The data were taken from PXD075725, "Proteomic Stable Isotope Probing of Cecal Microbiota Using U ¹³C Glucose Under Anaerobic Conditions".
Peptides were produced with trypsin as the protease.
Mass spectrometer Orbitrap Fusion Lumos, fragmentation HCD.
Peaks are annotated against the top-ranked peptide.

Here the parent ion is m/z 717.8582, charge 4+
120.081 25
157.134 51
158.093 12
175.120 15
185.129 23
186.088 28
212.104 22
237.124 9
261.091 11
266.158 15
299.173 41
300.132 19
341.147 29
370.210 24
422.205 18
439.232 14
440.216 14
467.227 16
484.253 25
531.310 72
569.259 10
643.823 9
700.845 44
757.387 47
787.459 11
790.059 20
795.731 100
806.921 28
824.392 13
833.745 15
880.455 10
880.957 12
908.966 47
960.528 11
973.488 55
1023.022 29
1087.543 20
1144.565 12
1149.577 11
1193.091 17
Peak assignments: F immonium = 120.081; a2 = 157.134; y1-NH3 = 158.093; y1 = 175.120; b2 = 185.129; int. NA = 186.088; int. NP = 212.104; y4^2+ = 266.158; b3 = 299.173; int. NAN = 300.132; int. PNE = 341.147; b4 = 370.210; int. PNEV = 440.216; b5-NH3 = 467.227; b5 = 484.253; y4 = 531.310; int. PNEVE = 569.259; y11^2+ = 643.823; y13^2+ = 700.845; y14^2+ = 757.387; y22^3+ = 795.731; y15^2+ = 806.921; b8 = 824.392; y23^3+ = 833.745; y16^2+ = 880.455; y16^2+ M+1 = 880.957; y17^2+ = 908.966; y18^2+ = 973.488; y19^2+ = 1023.022; y20^2+ = 1087.543; y21^2+ = 1144.565; y10 = 1149.577; y22^2+ = 1193.091
Peptide matches:
* ALNANPNEVEGFVIGGHGDTTMIPMKR (confidence 99%)
Calculated monoisotopic mass: 2867.4058 Da | Mass error: -0.7 ppm | Bond coverage: 17 of 26 | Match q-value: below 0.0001 | Neutral mass: 2867.404 Da